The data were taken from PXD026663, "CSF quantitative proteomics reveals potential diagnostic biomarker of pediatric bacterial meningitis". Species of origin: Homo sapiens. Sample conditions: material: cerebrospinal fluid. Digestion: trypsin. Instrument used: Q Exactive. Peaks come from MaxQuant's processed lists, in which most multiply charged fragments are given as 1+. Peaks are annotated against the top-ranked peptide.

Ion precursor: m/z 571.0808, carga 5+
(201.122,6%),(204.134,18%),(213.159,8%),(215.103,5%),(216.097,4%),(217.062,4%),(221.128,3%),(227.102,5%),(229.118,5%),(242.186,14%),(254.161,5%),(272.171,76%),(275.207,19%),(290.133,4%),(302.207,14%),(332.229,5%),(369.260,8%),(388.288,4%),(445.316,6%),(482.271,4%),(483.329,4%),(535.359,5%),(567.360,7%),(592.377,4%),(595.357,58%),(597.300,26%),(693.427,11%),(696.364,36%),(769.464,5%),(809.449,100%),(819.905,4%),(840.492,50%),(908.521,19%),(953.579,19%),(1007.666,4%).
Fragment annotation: 332.229 = y2 +K(cam)K, 445.316 = y3 +L, 592.377 = y4 +F, 693.427 = y5 +T, 213.159 = b2 +LV, 369.260 = b3 +R, 595.357 = b5 +PE, 809.449 = b7 +VD, 908.521 = b8 +V, 567.360 = a5, 482.271 = internal VRPE
Possible sequences:
  LVRPEVDVM(ox)C(cam)TAFHDNEETFLK(cam)K (prob. 20%)
  LVRPEVDVM(ox)C(cam)TAFHDNEETFLKK(cam) (prob. 10%)
Precursor neutral mass: 2850.368 Da